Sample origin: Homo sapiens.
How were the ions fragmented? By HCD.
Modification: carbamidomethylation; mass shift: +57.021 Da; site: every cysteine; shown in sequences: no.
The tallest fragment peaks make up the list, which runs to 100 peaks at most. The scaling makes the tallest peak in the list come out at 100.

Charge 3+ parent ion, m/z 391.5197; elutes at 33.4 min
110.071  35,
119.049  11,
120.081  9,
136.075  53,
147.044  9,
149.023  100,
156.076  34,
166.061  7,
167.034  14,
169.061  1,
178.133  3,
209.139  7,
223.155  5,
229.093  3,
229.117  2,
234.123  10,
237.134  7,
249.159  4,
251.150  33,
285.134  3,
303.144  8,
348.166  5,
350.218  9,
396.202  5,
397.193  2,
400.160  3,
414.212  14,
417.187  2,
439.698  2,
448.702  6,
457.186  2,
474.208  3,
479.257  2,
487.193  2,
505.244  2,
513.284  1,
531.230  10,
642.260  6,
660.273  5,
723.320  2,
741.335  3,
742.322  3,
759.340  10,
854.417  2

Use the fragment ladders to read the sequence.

From precursor m/z 391.5197 and charge 3+, the neutral mass comes to 1171.537 Da.

Stepping through the y ions from the C-terminus, beginning from water plus a proton (19.018):
y1 156.076: +137.058 = H
y2 303.144: +147.068 = F
y3 417.187: +114.043 = N
y4 474.208: +57.021 = G
y5 531.230: +57.022 = G
y6 660.273: +129.043 = E
y7 759.340: +99.067 = V
Mass difference, last y ion to MH+: 413.20 = unidentified residues

Starting from a proton (1.007), the b series reads from the N-terminus:
b(n) 414.212: +413.205 = unidentified residues
b(n) 513.284: +99.072 = V

These steps get as far as (413.205 Da)VEGGNFH, leaving the gaps open.

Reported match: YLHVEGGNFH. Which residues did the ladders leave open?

The gap of 413.205 is YLH, calculated 413.206.
Total: 1171.541 Da calculated, 1171.537 Da from the precursor.

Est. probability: 99%
Identified fragments: {"110.071": "imm H", "120.081": "imm F", "136.075": "imm Y", "156.076": "y1", "209.139": "internal-HV-28", "223.155": "internal-LH-28", "229.093": "y4-17^2", "229.117": "internal-VE", "237.134": "internal-HV", "249.159": "a2", "251.150": "internal-LH", "285.134": "y2-18", "303.144": "y2", "350.218": "internal-LHV", "396.202": "b3-18", "400.160": "y3-17", "414.212": "b3", "417.187": "y3", "439.698": "y8-18^2", "448.702": "y8^2", "457.186": "y4-17", "474.208": "y4", "479.257": "internal-LHVE", "505.244": "y9^2", "513.284": "b4", "531.230": "y5", "642.260": "y6-18", "660.273": "y6", "741.335": "y7-18", "759.340": "y7"}